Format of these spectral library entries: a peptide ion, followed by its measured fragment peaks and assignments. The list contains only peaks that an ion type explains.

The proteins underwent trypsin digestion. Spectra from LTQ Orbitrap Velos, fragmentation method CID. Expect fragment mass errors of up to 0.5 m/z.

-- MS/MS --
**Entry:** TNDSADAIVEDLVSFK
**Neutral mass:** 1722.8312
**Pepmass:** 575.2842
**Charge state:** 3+
| ProductMz | relative abundance | ion |
| ---: | ---: | ---: |
| 294.13 | 86 | y2+ |
| 381.19 | 785 | y3+ |
| 382.17 | 113 | y3+ iso1 |
| 394.63 | 155 | b8++ |
| 419.38 | 69 | y7++ |
| 444.30 | 537 | b9++ |
| 468.91 | 718 | y8++ |
| 480.26 | 312 | y4+ |
| 508.91 | 167 | b10++ |
| 525.39 | 116 | y9++ |
| 557.36 | 61 | b11-H2O++ |
| 593.41 | 80 | y5+ |
| 622.96 | 374 | b12++ |
| 657.30 | 79 | b7-H2O+ |
| 658.22 | 82 | b7-NH3+ |
| 672.51 | 1000 | b13++ |
| 675.23 | 380 | b7+ |
| 676.21 | 73 | b7+ iso1 |
| 708.34 | 353 | y6+ |
| 709.36 | 118 | y6+ iso1 |
| 716.05 | 147 | b14++ |
| 755.19 | 62 | y14++ |
| 770.38 | 94 | b8-H2O+ |
| 771.30 | 137 | b8-NH3+ |
| 788.31 | 654 | b8+ |
| 837.40 | 765 | y7+ |
| 838.42 | 285 | y7+ iso1 |
| 887.36 | 141 | b9+ |
| 936.54 | 402 | y8+ |
| 937.50 | 186 | y8+ iso1 |
| 1131.52 | 141 | b11+ |
| 1132.45 | 76 | b11+ iso1 |
| 1244.60 | 106 | b12+ |
| 1245.59 | 79 | b12+ iso1 |
Est. probability: 0.99

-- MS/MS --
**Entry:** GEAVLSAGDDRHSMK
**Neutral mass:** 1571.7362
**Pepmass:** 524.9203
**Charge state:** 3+
| ProductMz | relative abundance | ion |
| ---: | ---: | ---: |
| 187.06 | 57 | b2+ |
| 258.17 | 50 | b3+ |
| 357.20 | 49 | b4+ |
| 470.35 | 33 | b5+ |
| 473.41 | 29 | y8++ |
| 552.46 | 251 | y10++ |
| 609.03 | 701 | y11++ |
| 658.58 | 350 | y12++ or y5+ |
| 694.11 | 1000 | y13++ |
Est. probability: 0.99

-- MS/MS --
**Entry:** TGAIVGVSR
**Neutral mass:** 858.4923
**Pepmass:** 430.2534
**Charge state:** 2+
| ProductMz | relative abundance | ion |
| ---: | ---: | ---: |
| 159.06 | 54 | b2+ |
| 230.12 | 196 | b3+ |
| 262.18 | 101 | y2+ |
| 315.20 | 250 | a4+ |
| 325.20 | 57 | b4-H2O+ |
| 343.23 | 547 | b4+ |
| 351.25 | 31 | y7++ |
| 361.25 | 76 | y3+ |
| 418.27 | 857 | y4+ |
| 419.28 | 45 | y4+ iso1 |
| 421.46 | 271 | prec-H2O++ |
| 442.29 | 372 | b5+ |
| 517.38 | 1000 | y5+ |
| 518.43 | 53 | y5+ iso1 |
| 598.41 | 91 | b7+ |
| 630.46 | 280 | y6+ |
| 631.35 | 47 | y6+ iso1 |
| 685.43 | 37 | b8+ |
| 701.50 | 117 | y7+ |
Est. probability: 0.99